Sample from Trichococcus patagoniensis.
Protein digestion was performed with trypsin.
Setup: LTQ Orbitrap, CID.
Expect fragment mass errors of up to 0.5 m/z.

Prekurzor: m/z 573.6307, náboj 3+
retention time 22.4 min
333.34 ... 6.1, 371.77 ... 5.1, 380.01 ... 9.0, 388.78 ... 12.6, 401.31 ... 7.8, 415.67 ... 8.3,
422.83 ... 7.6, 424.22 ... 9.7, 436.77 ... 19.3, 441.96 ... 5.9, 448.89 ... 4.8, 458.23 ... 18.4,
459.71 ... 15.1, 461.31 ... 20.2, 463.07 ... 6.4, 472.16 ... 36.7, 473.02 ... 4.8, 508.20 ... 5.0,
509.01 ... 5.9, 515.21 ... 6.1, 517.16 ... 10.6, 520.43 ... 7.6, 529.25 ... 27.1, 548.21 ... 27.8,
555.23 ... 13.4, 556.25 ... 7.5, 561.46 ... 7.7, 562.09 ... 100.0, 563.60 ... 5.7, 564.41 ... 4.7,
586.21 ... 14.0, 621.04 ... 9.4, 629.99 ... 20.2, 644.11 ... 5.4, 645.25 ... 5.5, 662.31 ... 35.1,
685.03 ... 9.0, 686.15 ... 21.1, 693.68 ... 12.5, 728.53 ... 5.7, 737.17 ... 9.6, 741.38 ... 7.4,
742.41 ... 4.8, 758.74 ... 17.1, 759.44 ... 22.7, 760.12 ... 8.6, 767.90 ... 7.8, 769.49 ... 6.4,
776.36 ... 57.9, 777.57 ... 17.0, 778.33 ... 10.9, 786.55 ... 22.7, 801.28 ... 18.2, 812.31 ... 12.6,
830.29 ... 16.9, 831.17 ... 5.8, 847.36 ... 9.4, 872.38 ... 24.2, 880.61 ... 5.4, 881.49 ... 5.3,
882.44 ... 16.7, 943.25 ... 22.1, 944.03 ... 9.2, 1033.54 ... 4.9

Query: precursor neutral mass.
Subtract 1.00728 from the m/z and multiply the result by 3: 1717.870 Da.

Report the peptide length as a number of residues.
It contains 17 residues.

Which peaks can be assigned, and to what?
y8²⁺ 388.78
b7²⁺ 401.31
y9²⁺ or b4-H2O 424.22
b8²⁺ 436.77
y10²⁺ 459.71
y5 461.31
b9²⁺ 472.16
y11²⁺ 517.16
b10²⁺ 529.25
y6 548.21
b5 555.23
b11²⁺ 586.21
b12²⁺ 629.99
y7-NH3 645.25
y7 662.31
b6 686.15
b14²⁺ 693.68
b15²⁺ 737.17
y15²⁺ 767.90
y8 776.36
b7 801.28
y9 847.36
b8 872.38
b9 943.25
y11 1033.54

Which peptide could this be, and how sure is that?
LAKEIMDAANNSGASVK
Estimated confidence: high
Other possibilities: none in contention

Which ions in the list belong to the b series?
b5, b6, b7, b8, b9, b10, b11, b12, b14 and b15.

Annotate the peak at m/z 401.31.
At m/z 401.31 the ion is b7²⁺, which denotes the first 7 residues (LAKEIMD), charge 2+.

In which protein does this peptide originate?
Small ribosomal subunit protein uS7 (rpsG, A0A2T5IPA7), residues 120 to 136.